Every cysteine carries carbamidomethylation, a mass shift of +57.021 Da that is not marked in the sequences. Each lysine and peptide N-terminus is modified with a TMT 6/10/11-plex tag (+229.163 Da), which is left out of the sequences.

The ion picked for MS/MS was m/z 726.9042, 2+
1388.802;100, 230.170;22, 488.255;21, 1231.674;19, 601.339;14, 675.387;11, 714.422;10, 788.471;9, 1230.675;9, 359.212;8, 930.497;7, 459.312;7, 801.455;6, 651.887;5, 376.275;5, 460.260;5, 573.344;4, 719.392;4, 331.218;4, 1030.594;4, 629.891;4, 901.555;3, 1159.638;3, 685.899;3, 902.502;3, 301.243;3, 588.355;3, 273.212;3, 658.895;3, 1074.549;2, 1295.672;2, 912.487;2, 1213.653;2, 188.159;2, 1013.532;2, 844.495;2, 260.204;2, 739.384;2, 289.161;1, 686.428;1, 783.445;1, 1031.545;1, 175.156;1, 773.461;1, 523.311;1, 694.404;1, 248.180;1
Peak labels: 230.170 (intact tag); 488.255 (b2+); 601.339 (b3+); 675.387 (y4-CH4SO+); 714.422 (b4+); 788.471 (y5-CH4SO+); 359.212 (b1+); 930.497 (b6+); 459.312 (y2-CH4SO+); 801.455 (b5+); 376.275 (y1+); 460.260 (a2+); 573.344 (a3+); 331.218 (a1+); 1030.594 (y7-CH4SO+); 901.555 (y6-CH4SO+); 902.502 (a6+); 588.355 (y3-CH4SO+); 912.487 (b6-H2O+); 1013.532 (b7-CH4SO+); 739.384 (y4+); 686.428 (a4+); 783.445 (b5-H2O+); 773.461 (a5+); 523.311 (y2+)
Best candidate: EEILSEM[+15.9949]K (0.99)
Mods: oxidation on M7; Monoisotopic mass: 1451.7947 Da; Precursor mass error: -0.6 ppm; Matched intensity: 47%; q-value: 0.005; Source protein: APOBEC1 complementation factor (A1cf, Q5YD48); Taxon: Mus musculus; Observed mass: 1451.794 Da; Residues the ladder does not order: none

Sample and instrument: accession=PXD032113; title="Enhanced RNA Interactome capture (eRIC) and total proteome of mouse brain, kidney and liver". This one is from Mus musculus. The sample: strain: C57BL/6J; genotype: wild type. Digestion: trypsin. Run on Orbitrap Fusion Lumos.